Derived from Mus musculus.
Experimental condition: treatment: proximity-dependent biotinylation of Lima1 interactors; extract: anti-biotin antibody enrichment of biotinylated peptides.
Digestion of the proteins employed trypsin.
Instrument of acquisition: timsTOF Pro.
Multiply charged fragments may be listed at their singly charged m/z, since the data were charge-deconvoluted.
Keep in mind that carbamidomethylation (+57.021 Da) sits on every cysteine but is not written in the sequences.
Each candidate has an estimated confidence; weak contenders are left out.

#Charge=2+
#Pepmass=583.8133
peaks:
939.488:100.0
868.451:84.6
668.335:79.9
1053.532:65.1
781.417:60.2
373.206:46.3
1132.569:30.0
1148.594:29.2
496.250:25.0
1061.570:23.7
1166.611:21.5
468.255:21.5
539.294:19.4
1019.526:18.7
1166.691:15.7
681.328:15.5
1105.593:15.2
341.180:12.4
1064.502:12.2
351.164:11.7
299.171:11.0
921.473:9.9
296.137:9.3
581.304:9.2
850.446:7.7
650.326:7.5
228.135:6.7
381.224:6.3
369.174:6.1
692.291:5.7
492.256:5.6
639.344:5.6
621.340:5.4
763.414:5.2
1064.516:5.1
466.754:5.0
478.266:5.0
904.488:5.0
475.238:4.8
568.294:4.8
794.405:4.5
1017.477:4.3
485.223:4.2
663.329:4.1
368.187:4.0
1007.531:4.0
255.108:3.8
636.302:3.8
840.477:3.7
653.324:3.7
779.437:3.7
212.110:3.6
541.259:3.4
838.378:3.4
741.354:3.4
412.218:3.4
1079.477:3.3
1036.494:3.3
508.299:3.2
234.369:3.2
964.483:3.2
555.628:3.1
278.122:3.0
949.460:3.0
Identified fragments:
- 373.206: y3
- 581.304: y5
- 668.335: y6
- 781.417: y7
- 868.451: y8
- 939.488: y9
- 1053.532: y10
- 228.135: b2
- 299.171: b3
- 492.256: y4-H2O
- 650.326: y6-H2O
- 763.414: y7-H2O
- 850.446: y8-H2O
- 921.473: y9-H2O
- 369.174: b4-NH3
- 639.344: b7-H2O
- 1166.611: precursor
- 278.122: int SAH-H2O
- 296.137: int SAH
Sequences that fit:
1. LNASLSAHPEK: 99%
Mods: none | Elemental formula: C50H83N15O17 | Precursor error: +2.5 ppm | Share of listed intensity explained: 59% | Bond coverage: 7 of 10 | From protein: Kelch domain-containing protein 4 (Klhdc4, Q921I2) | Taxon: Mus musculus | Residues the ladder does not order: A7-H8, P9-K11